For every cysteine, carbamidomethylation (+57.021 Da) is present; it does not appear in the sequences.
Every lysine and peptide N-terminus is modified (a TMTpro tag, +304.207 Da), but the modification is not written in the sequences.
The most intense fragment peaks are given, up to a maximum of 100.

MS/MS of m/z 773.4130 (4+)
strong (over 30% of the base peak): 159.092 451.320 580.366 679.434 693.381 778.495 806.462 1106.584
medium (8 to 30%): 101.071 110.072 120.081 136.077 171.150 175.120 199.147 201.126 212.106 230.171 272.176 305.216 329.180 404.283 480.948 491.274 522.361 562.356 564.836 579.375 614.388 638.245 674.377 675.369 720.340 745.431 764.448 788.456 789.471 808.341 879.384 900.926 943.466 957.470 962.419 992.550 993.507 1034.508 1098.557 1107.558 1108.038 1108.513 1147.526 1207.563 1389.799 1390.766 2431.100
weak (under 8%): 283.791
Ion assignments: 451.320 y1+ | 580.366 y2+ | 679.434 y3+ | 778.495 y4+ | 491.274 b2+ | 693.381 b4+ | 806.462 b5+ | 992.550 b6+ | 1106.584 b7+ | 900.926 b14++ | 957.470 b15++ | 1107.558 b18++ | 562.356 y2-H2O+ | 675.369 b4-H2O+ | 788.456 b5-H2O+ | 1034.508 b17-H2O++ | 171.150 internal-VV-CO | 199.147 internal-VV | 212.106 internal-NP | 101.071 Imm-Q | 110.072 Imm-H | 159.092 Imm-W | 305.216 tag ion
ID: GETTLWNPGCDHAGIATQVVVEK
Confidence: 0.99
PTMs: only the fixed ones | Calculated mass: 3089.6101 Da | Precursor mass error: +4.1 ppm | Intensity explained: 63% | Taxon: Mus musculus | Neutral mass: 3089.623 Da | Stretches of unproven order: G1-E2, P8-G14, A16-Q18

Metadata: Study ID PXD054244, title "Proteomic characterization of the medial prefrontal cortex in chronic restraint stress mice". Species of origin: Mus musculus. Sample conditions: material: medial prefrontal cortex. Cleaved with trypsin. Recorded on Orbitrap Fusion Lumos.